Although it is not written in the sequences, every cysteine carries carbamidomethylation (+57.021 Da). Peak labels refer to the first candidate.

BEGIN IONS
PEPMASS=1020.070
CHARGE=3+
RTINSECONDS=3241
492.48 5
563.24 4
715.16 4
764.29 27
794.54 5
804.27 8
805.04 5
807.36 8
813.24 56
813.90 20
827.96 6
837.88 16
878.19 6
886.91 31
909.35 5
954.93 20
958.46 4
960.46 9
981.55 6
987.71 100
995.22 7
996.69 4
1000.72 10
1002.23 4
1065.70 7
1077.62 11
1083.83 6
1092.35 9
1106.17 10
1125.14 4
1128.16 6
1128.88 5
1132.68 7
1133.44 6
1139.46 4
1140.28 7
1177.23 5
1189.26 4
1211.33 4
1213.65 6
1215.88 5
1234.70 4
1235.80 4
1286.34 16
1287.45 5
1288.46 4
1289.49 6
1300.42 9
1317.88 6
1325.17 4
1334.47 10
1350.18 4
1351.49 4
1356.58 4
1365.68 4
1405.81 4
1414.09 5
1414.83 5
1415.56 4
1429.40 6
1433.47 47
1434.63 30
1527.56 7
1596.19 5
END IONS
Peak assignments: 563.24 is y5+; 807.36 is y7+; 813.24 is y13++; 886.91 is y14++; 960.46 is y15++; 1189.26 is y19++; 1317.88 is y21++; 794.54 is b7+; 909.35 is b8+; 1139.46 is b10+; 1286.34 is b11+; 1414.09 is b23++; 1527.56 is y13-H3PO4+; 764.29 is y13-H3PO4++; 804.27 is y13-H2O++; 837.88 is y14-H3PO4++; 1083.83 is y18-H3PO4++; 1140.28 is y19-H3PO4++; 1415.56 is b12-H2O+; 1077.62 is b18-H3PO4++; 1300.42 is b22-H3PO4++; 1433.47 is b12+ or b24-H2O++; 987.71 is precursor-H3PO4+++; 1287.45 is b11+ 13C
Top candidate: KVPVQEIDDDFFPS(+79.97)S(+79.97)EEEDEAMEGR
Probability correct: 99%
Runners-up: none
Modified residues: phosphorylation on S14 and phosphorylation on S15
Calculated monoisotopic mass: 3057.1876 Da
Share of listed intensity explained: 59%
Backbone bonds with an ion: 10 of 24
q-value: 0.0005
Residues the ladder does not order: K1-V4, Q5-E6, P13-E18, D19-E20, A21-E23, G24-R25

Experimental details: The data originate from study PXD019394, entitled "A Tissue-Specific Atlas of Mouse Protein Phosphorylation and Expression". The sample was prepared from Mus musculus. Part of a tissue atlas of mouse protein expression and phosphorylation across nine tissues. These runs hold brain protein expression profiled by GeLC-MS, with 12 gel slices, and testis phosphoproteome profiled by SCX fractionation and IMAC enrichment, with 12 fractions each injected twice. Experimental condition: run type: fraction series; material: testis; extract: phosphopeptides, SCX-IMAC enrichment; fraction: 11. Protease used: trypsin. For these measurements the instrument was LTQ Orbitrap and fragmentation was done by CID. Expect fragment mass errors of up to 0.5 m/z.